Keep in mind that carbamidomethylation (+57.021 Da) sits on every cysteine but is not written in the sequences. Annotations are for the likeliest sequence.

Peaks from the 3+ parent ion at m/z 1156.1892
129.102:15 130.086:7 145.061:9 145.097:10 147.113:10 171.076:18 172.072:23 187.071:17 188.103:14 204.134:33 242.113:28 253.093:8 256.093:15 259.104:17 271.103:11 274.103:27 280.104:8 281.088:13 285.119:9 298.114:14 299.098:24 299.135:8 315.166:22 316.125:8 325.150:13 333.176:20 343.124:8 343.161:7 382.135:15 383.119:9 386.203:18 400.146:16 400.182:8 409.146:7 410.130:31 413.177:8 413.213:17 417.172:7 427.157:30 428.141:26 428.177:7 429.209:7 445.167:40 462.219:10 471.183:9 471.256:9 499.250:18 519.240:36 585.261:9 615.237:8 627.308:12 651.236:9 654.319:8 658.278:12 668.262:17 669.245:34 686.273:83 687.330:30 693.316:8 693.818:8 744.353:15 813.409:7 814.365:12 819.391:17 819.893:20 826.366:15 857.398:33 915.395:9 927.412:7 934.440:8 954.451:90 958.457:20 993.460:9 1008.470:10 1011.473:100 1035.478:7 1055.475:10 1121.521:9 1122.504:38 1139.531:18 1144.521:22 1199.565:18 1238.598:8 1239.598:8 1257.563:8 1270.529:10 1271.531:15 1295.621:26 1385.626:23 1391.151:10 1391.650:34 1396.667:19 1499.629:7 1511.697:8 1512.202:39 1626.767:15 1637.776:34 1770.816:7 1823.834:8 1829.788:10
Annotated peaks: none made
Putative peptide: unidentified

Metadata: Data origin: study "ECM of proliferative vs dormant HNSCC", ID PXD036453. Species in the dataset: Homo sapiens and Mus musculus. Sample conditions: strain: HEp3; material: tumor xenograft; health: head and neck squamous cell carcinoma; tumor state: proliferative; extract: decellularized ECM-enriched insoluble fraction. Digestion protease: trypsin. Data were collected on LTQ Orbitrap Velos.